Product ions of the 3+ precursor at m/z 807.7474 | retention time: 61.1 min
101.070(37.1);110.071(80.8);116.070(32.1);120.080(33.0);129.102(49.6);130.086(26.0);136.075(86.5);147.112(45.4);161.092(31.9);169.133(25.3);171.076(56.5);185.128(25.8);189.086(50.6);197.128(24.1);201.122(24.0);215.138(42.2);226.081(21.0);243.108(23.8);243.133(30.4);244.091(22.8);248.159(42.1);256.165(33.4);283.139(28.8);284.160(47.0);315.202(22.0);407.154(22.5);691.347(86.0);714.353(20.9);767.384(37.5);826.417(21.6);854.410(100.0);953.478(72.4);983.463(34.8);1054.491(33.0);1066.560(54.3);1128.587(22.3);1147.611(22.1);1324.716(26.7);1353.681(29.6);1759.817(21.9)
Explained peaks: y1 +K = 147.11, y2 +T = 248.16, y6 = 767.38, y8 +TD = 983.46, y9 +A = 1054.49, b2 +ST = 189.09, y1-H2O = 129.10, y1-NH3 = 130.09, y2-NH3²⁺ = 116.07, b2-H2O = 171.08, b3-H2O = 284.16, a2 = 161.09, int PGQ = 283.14, int DYQ = 407.15, Q immonium = 101.07, H immonium = 110.07, Y immonium = 136.08
Possible identities:
  STLPGQTGLHYVLATDYQDITK, 0.90
Mods: none
Monoisotopic mass: 2420.2224 Da
Mass error: -0.8 ppm
Share of listed intensity explained: 48%
Bond coverage: 6 of 21
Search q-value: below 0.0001
Protein: HAMP domain-containing protein (HMPREF9195_00370, A0AA87NNC3)
Position in protein: 112-133

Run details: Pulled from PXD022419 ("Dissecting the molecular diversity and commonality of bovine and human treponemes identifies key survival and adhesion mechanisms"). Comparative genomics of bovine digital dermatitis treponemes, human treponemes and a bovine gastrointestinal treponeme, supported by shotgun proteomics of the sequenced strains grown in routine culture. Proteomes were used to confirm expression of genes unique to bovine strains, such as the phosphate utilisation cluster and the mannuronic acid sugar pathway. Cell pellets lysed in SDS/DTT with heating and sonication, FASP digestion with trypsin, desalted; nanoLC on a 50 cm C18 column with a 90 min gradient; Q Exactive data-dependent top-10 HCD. Recorded for this sample: material: cell pellet. Digest: trypsin. The instrument in this experiment was Q Exactive.